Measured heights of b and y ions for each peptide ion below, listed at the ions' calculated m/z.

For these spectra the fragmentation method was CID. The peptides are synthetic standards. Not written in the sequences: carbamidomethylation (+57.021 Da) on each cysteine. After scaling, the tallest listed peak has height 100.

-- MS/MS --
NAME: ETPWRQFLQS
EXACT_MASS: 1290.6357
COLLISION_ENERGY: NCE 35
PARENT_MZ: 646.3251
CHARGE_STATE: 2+
231.098/1 <b2>
234.108/6 <y2>
347.193/4 <y3>
389.714/1 <y6++>
399.698/3 <b6++>
473.233/1 <b7++>
482.754/2 <y7++>
494.261/3 <y4>
514.230/18 <b4>
529.775/7 <b8++>
531.280/100 <y8++>
581.804/6 <y9++>
593.804/50 <b9++>
622.320/13 <y5>
670.331/5 <b5>
778.421/5 <y6>
798.389/5 <b6>
945.458/8 <b7>
1058.542/20 <b8>
1061.553/12 <y8>

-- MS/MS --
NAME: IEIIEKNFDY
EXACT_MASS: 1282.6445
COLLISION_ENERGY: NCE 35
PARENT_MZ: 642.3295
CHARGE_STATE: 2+
182.081/3 <y1>
243.134/57 <b2>
297.108/18 <y2>
356.218/39 <b3>
444.177/4 <y3>
464.724/1 <y7++>
469.302/17 <b4>
494.279/2 <b8++>
521.266/13 <y8++>
551.793/100 <b9++>
558.219/4 <y4>
585.787/2 <y9++>
598.345/13 <b5>
686.314/25 <y5>
726.440/5 <b6>
815.357/55 <y6>
840.483/8 <b7>
928.441/55 <y7>
987.551/31 <b8>
1041.525/67 <y8>
1102.578/44 <b9>
1170.568/3 <y9>

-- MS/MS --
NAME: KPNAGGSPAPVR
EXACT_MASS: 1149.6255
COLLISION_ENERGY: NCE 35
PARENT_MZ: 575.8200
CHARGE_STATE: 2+
175.119/5 <y1>
226.155/16 <b2>
340.198/5 <b3>
371.240/9 <y3>
411.235/7 <b4>
468.257/7 <b5>
511.773/100 <y11++>
539.330/49 <y5>
612.310/12 <b7>
626.362/12 <y6>
683.383/21 <y7>
740.405/67 <y8>
780.400/12 <b9>
811.442/56 <y9>
925.485/63 <y10>
976.521/16 <b11>
1022.538/51 <y11>

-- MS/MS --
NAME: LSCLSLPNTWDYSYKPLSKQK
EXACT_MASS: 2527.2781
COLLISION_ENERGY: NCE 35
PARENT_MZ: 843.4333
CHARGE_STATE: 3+
361.154/3 <b3>
474.238/2 <b4>
561.270/2 <b5>
621.348/2 <y10++>
674.354/6 <b6>
678.862/1 <y11++>
700.435/2 <y6>
771.407/7 <b7>
771.901/3 <y12++>
822.425/6 <y13++>
828.530/2 <y7>
879.446/2 <y14++>
927.973/100 <y15++>
984.515/23 <y16++>
1020.001/1 <b17++>
1028.031/66 <y17++>
1084.573/20 <y18++>
1164.588/7 <y19++>
1208.104/2 <y20++>

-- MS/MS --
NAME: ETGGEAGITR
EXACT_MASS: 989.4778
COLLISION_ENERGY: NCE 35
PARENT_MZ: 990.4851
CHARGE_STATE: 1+
389.251/1 <y3>
446.272/8 <y4>
474.183/2 <b5>
517.309/86 <y5>
545.220/2 <b6>
602.242/4 <b7>
646.352/4 <y6>
703.373/8 <y7>
715.326/4 <b8>
760.395/19 <y8>
861.442/100 <y9>

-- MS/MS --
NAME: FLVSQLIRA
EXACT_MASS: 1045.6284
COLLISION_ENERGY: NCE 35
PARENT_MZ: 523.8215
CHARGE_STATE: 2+
246.156/42 <y2>
261.160/65 <b2>
359.240/30 <y3>
360.228/24 <b3>
393.745/10 <y7++>
447.260/6 <b4>
450.287/2 <y8++>
472.324/21 <y4>
479.298/95 <b8++>
575.319/8 <b5>
600.383/14 <y5>
687.415/78 <y6>
688.403/36 <b6>
786.483/100 <y7>
801.487/29 <b7>
899.567/2 <y8>

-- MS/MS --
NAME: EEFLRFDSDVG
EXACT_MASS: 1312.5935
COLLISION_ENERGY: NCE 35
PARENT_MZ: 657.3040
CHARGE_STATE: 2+
259.092/2 <b2>
406.161/1 <b3>
519.245/2 <b4>
528.261/2 <y9++>
570.254/16 <b9++>
592.783/2 <y10++>
619.788/100 <b10++>
639.262/17 <y6>
675.346/6 <b5>
795.363/5 <y7>
822.414/4 <b6>
908.447/2 <y8>
937.441/4 <b7>
1024.473/2 <b8>
1055.516/4 <y9>
1139.500/16 <b9>